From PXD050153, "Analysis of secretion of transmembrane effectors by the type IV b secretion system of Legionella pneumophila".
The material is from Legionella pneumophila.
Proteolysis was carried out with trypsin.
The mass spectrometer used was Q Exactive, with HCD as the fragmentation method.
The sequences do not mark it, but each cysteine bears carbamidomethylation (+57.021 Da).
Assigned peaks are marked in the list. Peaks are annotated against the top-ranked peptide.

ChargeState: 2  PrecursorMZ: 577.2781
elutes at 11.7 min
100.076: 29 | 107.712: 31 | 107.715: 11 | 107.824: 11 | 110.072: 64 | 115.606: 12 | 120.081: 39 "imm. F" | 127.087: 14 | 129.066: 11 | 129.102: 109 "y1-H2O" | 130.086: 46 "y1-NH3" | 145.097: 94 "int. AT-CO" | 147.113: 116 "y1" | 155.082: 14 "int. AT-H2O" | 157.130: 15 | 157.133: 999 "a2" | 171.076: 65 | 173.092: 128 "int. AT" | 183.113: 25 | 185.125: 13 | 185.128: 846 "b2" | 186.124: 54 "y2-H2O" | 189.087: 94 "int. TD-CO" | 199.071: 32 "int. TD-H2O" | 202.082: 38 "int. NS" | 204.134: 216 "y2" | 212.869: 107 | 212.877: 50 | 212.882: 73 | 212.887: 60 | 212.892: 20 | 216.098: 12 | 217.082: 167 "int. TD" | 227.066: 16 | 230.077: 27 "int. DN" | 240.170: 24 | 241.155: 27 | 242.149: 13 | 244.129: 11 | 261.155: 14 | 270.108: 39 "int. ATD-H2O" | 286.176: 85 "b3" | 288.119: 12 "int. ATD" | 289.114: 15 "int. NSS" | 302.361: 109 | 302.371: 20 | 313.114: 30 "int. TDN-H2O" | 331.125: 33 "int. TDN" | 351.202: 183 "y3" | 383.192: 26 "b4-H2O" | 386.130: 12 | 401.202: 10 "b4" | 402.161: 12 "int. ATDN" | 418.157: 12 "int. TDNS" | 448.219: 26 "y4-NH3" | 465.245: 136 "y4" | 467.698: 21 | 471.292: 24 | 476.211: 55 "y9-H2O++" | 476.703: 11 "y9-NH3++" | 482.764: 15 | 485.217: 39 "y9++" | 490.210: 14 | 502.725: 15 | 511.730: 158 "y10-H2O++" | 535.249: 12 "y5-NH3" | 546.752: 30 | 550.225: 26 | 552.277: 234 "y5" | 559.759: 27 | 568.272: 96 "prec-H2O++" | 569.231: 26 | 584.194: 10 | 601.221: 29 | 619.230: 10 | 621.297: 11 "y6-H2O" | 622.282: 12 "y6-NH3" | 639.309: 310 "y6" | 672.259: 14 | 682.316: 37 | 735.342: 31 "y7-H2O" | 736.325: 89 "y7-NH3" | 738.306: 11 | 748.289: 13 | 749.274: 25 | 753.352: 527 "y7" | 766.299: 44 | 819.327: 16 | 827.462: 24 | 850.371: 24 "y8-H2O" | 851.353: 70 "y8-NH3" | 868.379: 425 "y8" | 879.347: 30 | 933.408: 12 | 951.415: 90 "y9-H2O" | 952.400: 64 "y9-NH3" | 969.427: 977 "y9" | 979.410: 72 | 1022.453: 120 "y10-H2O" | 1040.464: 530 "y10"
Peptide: IATDNSSNFGK (0.50); or LATDNSSNFGK (0.50)
The I/L forms fit the peaks equally well.
Observed mass: 1152.542 Da